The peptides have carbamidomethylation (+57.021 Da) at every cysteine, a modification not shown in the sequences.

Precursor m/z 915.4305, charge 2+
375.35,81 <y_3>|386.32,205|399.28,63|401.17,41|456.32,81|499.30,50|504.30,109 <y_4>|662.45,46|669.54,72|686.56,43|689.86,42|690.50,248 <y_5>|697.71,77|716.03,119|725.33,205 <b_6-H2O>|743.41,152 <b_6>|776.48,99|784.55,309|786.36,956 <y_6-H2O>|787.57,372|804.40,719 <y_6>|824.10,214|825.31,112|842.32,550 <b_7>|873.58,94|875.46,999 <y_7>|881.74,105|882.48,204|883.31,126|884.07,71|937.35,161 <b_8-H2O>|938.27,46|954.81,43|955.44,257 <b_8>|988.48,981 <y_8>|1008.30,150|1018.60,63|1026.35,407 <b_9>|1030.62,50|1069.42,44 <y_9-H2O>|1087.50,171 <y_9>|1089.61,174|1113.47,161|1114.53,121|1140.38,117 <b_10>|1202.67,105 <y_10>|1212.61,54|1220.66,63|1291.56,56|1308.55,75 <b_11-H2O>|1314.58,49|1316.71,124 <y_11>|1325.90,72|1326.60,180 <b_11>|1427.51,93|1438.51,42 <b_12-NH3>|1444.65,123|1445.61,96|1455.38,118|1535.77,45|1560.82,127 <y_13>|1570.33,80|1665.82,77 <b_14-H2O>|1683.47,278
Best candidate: [Acetyl]-VQDENDVLANWEDIK 0.80; alternatively another sequence or form 0.20
Precursor neutral mass: 1828.846 Da

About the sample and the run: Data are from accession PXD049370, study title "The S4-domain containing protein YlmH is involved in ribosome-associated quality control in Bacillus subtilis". organism=Bacillus subtilis subsp. subtilis str. 168. Proteolysis was carried out with trypsin. The mass spectrometer used for acquisition was Q Exactive Plus. Fragment masses are of low resolution, good to about 0.5 m/z.